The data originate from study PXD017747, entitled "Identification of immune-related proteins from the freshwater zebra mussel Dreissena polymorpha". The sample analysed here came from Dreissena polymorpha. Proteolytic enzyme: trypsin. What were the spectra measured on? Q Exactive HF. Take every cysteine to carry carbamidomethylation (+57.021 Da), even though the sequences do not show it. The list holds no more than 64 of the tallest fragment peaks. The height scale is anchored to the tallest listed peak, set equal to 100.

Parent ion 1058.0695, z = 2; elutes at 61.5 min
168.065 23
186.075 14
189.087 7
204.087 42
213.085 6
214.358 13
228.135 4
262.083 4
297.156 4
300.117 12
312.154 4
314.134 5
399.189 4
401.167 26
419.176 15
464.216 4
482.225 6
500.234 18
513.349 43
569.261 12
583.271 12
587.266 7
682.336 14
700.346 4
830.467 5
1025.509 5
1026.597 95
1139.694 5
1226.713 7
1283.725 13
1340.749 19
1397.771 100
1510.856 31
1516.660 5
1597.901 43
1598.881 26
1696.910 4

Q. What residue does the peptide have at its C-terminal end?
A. Residue: lysine (K).

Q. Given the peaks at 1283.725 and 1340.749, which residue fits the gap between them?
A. Spacing 57.024 -> glycine (G), residue mass 57.021.

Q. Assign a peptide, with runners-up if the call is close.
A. STETVSIGGGSIPVTTDLRPK
How sure: very strong, 99%

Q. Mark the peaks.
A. y4 513.349, y7 830.467, y9 1026.597, y10 1139.694, y11 1226.713, y12 1283.725, y13 1340.749, y14 1397.771, y15 1510.856, y16 1597.901, b2 189.087, b4 419.176, b3-H2O 300.117, b4-H2O 401.167, b5-H2O 500.234, b6-H2O 587.266, b7-H2O 700.346, internal IGG 228.135

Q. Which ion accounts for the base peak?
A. It is y14 at m/z 1397.771: the last 14 residues (GGGSIPVTTDLRPK), charge 1+.

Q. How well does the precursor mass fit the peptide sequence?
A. Calc. m/z 1058.0682, error +1.2 ppm.

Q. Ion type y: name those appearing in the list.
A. y4, y7, y9, y10, y11, y12, y13, y14, y15 and y16.